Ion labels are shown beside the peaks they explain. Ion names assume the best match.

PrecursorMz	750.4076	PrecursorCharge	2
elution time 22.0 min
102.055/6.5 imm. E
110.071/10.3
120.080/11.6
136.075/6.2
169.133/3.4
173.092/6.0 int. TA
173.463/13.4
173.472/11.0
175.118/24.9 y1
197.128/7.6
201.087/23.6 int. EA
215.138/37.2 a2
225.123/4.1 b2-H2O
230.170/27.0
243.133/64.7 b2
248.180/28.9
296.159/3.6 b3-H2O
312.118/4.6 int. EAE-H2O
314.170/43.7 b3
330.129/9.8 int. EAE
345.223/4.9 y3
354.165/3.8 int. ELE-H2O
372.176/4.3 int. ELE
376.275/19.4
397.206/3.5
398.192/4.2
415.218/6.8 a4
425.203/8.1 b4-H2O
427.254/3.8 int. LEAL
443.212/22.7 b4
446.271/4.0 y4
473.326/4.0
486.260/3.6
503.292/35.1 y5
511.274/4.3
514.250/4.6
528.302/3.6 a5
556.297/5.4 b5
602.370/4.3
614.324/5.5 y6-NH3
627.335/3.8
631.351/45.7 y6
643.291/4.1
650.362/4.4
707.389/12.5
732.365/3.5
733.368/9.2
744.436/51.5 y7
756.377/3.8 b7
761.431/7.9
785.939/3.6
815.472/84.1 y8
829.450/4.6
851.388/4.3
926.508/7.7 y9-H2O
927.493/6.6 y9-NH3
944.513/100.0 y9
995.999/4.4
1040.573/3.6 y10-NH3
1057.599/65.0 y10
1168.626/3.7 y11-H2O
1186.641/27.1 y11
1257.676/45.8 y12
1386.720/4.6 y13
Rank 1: LEAELEALQGTAVR
ID confidence: 99%
Bonds covered: 12 of 13
Species: Chaetomium thermophilum
Neutral mass: 1498.801 Da
Order not fixed by the main ion series: A12-V13

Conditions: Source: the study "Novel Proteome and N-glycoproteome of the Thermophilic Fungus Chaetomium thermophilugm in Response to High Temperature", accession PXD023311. Sample: Thermochaetoides thermophila. The sample: strain: CGMCC 3.17990; material: mycelium; medium: CCM medium; time: 3 days growth; temperature: 30, 50 and 55 °C mixed in one TMT set; fraction: 3. Protease used: trypsin. Fragmentation: HCD; instrument: Q Exactive Plus.